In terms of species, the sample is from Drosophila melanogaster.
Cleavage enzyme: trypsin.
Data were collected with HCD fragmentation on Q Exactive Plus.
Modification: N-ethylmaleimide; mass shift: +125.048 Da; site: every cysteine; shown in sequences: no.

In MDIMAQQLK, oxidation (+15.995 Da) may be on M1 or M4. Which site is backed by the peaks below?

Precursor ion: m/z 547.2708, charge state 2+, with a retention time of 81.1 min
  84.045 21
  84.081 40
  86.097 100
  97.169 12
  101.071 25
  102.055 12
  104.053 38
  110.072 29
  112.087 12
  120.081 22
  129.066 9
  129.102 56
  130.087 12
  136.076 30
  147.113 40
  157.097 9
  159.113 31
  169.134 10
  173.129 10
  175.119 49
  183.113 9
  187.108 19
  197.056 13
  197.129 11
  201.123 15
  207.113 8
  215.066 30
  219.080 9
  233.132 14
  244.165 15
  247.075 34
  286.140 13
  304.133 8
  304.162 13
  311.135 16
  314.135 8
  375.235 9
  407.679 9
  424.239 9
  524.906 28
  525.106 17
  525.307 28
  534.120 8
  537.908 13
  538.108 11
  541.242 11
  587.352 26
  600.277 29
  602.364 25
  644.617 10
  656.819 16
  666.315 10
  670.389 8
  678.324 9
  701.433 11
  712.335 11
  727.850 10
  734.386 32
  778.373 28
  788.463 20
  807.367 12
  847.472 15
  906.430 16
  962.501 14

Site assignment: M4 (MDIM(ox)AQQLK). The ion evidence from b2 at 247.075, y6 at 734.386 and y7 at 847.472 matches a modified M4 and not a modification on M1.

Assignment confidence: 0.99
Assigned peaks:
ion	m/z
Q-17 immonium	84.045
K-17 immonium	84.081
L/I immonium	86.097
Q immonium	101.071
M immonium	104.053
y1-18	129.102
y1-17	130.087
y1	147.113
a2	219.080
b2	247.075
y7(2+)	424.239
y5	587.352
y6-64	670.389
y6	734.386
y7	847.472
y8	962.501